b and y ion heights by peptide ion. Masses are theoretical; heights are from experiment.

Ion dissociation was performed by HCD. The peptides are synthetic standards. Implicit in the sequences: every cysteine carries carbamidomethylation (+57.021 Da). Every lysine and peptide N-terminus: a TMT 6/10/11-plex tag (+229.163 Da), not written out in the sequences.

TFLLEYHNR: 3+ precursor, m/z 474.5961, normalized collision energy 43
175.119=26% [y1]
213.614=17% [y3++]
289.162=19% [y2]
295.146=1% [y4++]
331.218=59% [b1]
426.221=23% [y3]
478.286=100% [b2]
589.284=24% [y4]
591.370=54% [b3]
704.454=11% [b4]
718.327=18% [y5]
831.411=5% [y6]
833.497=5% [b5]

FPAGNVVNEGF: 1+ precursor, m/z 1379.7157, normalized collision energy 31
352.150=1% [y3]
377.239=85% [b1]
466.193=2% [y4]
474.291=10% [b2]
545.328=27% [b3]
565.262=1% [y5]
602.350=19% [b4]
716.393=100% [b5]
815.461=92% [b6]
914.530=61% [b7]
1003.484=34% [y10]
1028.573=42% [b8]
1157.615=32% [b9]
1214.637=12% [b10]

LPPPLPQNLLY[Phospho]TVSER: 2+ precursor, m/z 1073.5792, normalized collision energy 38
175.119=16% [y1]
304.162=4% [y2]
343.254=100% [b1]
391.194=9% [y3]
440.307=17% [b2]
490.262=4% [y4]
591.310=5% [y5]
700.334=14% [y11++]
747.497=5% [b5]
756.877=2% [y12++]
834.339=6% [y6]
853.929=46% [y14++]
902.456=16% [y15++]
947.423=7% [y7]
1060.507=6% [y8]
1174.550=7% [y9]
1399.662=23% [y11]
1512.746=5% [y12]
1609.799=15% [y13]
1803.904=7% [y15]

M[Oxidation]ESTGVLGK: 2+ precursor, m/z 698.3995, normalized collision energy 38
376.276=48% [y1]
377.206=16% [b1]
433.297=100% [y2]
506.248=8% [b2]
546.381=71% [y3]
593.280=4% [b3]
694.328=3% [b4]
702.471=41% [y5]
751.349=5% [b5]
803.519=19% [y6]
850.418=4% [b6]
890.551=22% [y7]
963.502=3% [b7]
1019.593=17% [y8]

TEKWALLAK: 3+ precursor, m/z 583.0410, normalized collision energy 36
376.276=62% [y1]
409.263=25% [b3++]
447.313=50% [y2]
502.302=38% [b4++]
537.821=100% [b5++]
560.397=50% [y3]
594.363=75% [b6++]
644.431=12% [y7++]
650.905=38% [b7++]
673.481=38% [y4]
686.424=38% [b8++]
708.953=12% [y8++]
744.518=25% [y5]
930.597=12% [y6]

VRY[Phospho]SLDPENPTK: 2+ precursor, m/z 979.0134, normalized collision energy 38
329.239=8% [b1]
376.276=28% [y1]
477.323=5% [y2]
485.340=6% [b2]
522.260=5% [b6++]
574.376=44% [y3]
688.419=17% [y4]
692.329=2% [b9++]
728.369=2% [b3]
815.401=3% [b4]
817.462=2% [y5]
914.514=70% [y6]
928.485=4% [b5]
1029.541=2% [y7]
1043.512=100% [b6]
1269.608=3% [b8]
1383.651=3% [b9]

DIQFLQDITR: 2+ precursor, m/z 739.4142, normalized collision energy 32
175.119=42% [y1]
276.167=10% [y2]
345.197=60% [b1]
389.251=100% [y3]
458.281=31% [b2]
504.278=8% [y4]
586.340=43% [b3]
632.336=10% [y5]
733.408=47% [b4]
745.420=13% [y6]
846.492=35% [b5]
892.489=22% [y7]
974.551=17% [b6]
1020.547=28% [y8]
1089.578=93% [b7]
1133.631=45% [y9]
1202.662=15% [b8]
1303.710=12% [b9]

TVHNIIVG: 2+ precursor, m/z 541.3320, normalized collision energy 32
175.108=2% [y2]
288.192=1% [y3]
341.198=99% [b4++]
397.740=100% [b5++]
430.286=2% [b2]
454.282=25% [b6++]
503.816=4% [b7++]
567.345=5% [b3]
681.388=4% [b4]
794.472=4% [b5]

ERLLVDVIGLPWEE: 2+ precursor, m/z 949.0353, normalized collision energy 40
148.060=7% [y1]
359.213=4% [b1]
463.182=14% [y3]
515.314=13% [b2]
527.827=31% [b7++]
560.235=28% [y4]
584.369=21% [b8++]
612.879=65% [b9++]
669.421=11% [b10++]
840.550=6% [b5]
955.577=100% [b6]
1054.646=23% [b7]
1224.751=38% [b9]
1337.835=10% [b10]

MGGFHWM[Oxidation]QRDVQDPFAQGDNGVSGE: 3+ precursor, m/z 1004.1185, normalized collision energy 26
148.060=3% [y1]
205.082=3% [y2]
292.114=8% [y3]
546.751=3% [b7++]
562.247=6% [y6]
622.322=4% [b4]
734.295=9% [y8]
746.345=9% [b10++]
759.381=5% [b5]
795.879=6% [b11++]
859.908=25% [b12++]
862.354=6% [y9]
917.422=100% [b13++]
933.391=8% [y10]
1039.482=18% [b15++]
1075.001=27% [b16++]
1139.030=20% [b17++]
1177.512=12% [y12]
1225.054=6% [b19++]
1282.076=4% [b20++]
1310.587=4% [b21++]
1360.121=5% [b22++]